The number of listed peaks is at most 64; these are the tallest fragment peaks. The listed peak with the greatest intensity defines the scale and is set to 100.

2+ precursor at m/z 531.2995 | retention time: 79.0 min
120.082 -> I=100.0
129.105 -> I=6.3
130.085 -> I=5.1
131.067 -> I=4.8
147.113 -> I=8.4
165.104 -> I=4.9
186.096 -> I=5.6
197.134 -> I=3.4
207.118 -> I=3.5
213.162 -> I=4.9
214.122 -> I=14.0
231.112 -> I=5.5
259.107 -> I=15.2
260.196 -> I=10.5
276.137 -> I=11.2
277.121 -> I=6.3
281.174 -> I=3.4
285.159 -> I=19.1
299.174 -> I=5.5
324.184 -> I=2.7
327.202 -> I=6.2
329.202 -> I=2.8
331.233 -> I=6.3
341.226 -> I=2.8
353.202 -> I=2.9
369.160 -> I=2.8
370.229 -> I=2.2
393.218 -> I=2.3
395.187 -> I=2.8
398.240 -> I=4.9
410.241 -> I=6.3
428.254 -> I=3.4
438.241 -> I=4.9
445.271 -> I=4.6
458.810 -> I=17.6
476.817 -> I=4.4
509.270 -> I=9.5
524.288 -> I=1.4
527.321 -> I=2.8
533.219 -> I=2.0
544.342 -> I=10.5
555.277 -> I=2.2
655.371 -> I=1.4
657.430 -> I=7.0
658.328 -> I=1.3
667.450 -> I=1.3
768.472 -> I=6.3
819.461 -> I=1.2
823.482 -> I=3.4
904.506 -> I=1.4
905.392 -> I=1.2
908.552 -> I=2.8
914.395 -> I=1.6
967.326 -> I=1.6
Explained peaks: 147.113 is y1 +K, 260.196 is y2 +L, 331.233 is y3 +A, 445.271 is y4 +N, 544.342 is y5 +V, 657.430 is y6 +L, 277.121 is b2 +(ac)-SF, 130.085 is y1-NH3, 428.254 is y4-NH3, 527.321 is y5-NH3, 768.472 is y7-NH3, 259.107 is b2-H2O, 327.202 is internal LVN, 398.240 is internal LVNA, 120.082 is Imm-F
Match: (ac)-SFQLVNALK (0.99)
Chemical formula: C49H80N12O14
Precursor error: -6.8 ppm
Intensity explained: 52%
Bond coverage: 7 of 8
Residues the ladder does not order: S1-F2

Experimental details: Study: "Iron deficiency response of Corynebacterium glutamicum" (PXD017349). organism=Corynebacterium glutamicum ATCC 13032. Conditions of this sample: strain: ATCC 13032; genotype: wild type; material: cells; medium: glucose minimal medium; time: late exponential phase; treatment: regular iron; dose: 36 µM iron. The sample was digested using trypsin. Data were collected on TripleTOF 6600.